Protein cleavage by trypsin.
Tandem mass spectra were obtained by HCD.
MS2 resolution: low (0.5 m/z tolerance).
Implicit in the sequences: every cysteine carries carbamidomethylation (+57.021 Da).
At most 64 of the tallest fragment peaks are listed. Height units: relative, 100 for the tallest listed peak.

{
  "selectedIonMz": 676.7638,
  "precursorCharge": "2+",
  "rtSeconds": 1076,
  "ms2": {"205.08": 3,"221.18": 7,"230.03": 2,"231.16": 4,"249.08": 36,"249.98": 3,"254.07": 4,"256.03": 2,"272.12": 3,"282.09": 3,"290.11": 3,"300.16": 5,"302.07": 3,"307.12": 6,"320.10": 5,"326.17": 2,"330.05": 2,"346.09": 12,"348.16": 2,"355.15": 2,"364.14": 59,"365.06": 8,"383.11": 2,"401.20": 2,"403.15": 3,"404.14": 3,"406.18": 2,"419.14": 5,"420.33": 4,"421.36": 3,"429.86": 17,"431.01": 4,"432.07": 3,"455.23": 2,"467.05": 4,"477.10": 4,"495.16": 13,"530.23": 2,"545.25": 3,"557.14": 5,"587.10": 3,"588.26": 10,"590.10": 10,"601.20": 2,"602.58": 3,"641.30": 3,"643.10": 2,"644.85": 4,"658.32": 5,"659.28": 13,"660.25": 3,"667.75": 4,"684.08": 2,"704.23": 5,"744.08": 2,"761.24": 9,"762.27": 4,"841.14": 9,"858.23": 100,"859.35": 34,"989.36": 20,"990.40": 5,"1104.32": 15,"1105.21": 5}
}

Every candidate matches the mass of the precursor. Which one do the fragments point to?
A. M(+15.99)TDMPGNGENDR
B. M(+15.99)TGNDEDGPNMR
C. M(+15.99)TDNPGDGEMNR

A. b and y ions that find a matching peak: 12 for A, 4 for B and 6 for C.

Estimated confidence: 99%
Fragment ions: [(221.18, "a2+"), (231.16, "b2-H2O+"), (249.08, "b2+"), (272.12, "y2-H2O+"), (290.11, "y2+"), (346.09, "b3-H2O+"), (364.14, "b3+"), (365.06, "b3+ iso1"), (404.14, "y3+"), (429.86, "y8++"), (467.05, "a4+"), (477.10, "b4-H2O+"), (495.16, "b4+"), (590.10, "y5+"), (704.23, "y6+"), (761.24, "y7+"), (762.27, "y7+ iso1"), (841.14, "y8-NH3+"), (858.23, "y8+"), (859.35, "y8+ iso1"), (989.36, "y9+"), (990.40, "y9+ iso1"), (1104.32, "y10+"), (1105.21, "y10+ iso1")]